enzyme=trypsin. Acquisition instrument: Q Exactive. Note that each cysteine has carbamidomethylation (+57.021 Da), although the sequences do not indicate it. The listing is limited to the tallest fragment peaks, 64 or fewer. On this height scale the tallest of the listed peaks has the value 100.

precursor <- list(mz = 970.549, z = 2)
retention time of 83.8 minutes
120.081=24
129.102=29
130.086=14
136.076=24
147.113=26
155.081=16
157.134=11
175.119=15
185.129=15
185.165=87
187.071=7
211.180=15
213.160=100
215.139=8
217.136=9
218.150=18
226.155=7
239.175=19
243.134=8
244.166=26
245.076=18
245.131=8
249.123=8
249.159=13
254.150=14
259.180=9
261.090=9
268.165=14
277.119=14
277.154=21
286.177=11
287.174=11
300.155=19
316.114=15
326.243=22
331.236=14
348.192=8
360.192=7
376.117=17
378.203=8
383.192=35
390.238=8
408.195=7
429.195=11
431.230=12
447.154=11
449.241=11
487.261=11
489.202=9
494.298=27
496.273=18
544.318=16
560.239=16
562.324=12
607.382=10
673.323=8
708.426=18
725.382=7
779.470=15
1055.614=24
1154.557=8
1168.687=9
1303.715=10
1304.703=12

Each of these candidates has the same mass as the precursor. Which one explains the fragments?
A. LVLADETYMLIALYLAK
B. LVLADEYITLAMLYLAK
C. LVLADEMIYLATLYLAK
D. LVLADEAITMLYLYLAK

Candidate C.

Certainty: 99%
Peak annotations:
147.113: y1
218.150: y2
331.236: y3
494.298: y4
607.382: y5
708.426: y6
779.470: y7
1055.614: y9
1168.687: y10
213.160: b2
326.243: b3
129.102: y1-H2O
130.086: y1-NH3
185.165: a2
268.165: internal LAT-H2O
286.177: internal LAT
300.155: internal LAD
316.114: internal ADE
348.192: internal YLA
360.192: internal TLY-H2O
376.117: internal DEM
378.203: internal TLY
390.238: internal IYL
408.195: internal MIY
429.195: internal LADE
447.154: internal ADEM
449.241: internal YLAT
489.202: internal DEMI
136.076: immonium Y